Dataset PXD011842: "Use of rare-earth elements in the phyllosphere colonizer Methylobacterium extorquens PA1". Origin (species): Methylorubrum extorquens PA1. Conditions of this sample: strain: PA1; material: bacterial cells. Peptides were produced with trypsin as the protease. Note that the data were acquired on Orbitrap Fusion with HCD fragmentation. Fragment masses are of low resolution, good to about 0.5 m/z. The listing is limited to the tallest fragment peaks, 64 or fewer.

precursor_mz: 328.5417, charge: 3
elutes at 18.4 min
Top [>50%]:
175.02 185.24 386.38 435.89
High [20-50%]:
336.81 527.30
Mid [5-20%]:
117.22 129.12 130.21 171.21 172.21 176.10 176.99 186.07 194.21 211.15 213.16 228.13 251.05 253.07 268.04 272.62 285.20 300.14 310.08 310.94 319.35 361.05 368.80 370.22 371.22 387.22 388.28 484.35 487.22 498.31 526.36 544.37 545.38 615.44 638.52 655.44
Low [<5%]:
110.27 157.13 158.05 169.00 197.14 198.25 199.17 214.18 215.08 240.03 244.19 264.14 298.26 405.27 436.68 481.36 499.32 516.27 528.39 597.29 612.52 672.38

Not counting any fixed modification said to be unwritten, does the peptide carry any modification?
No, there is none to report.

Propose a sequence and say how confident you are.
LVVQGVGRR
Posterior probability: 0.99
Runners-up: none in contention

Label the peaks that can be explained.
{"175.02": "y1", "185.24": "a2", "213.16": "b2", "336.81": "y6++", "371.22": "y3-NH3", "386.38": "y7++", "388.28": "y3", "435.89": "y8++", "487.22": "y4", "527.30": "y5-NH3", "528.39": "y5-NH3 isotope", "544.37": "y5", "545.38": "y5 isotope", "672.38": "y6"}

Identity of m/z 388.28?
m/z 388.28: y3, the last 3 residues (GRR), charge 1+.

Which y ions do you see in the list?
y1, y3, y4, y5, y6, y7 and y8.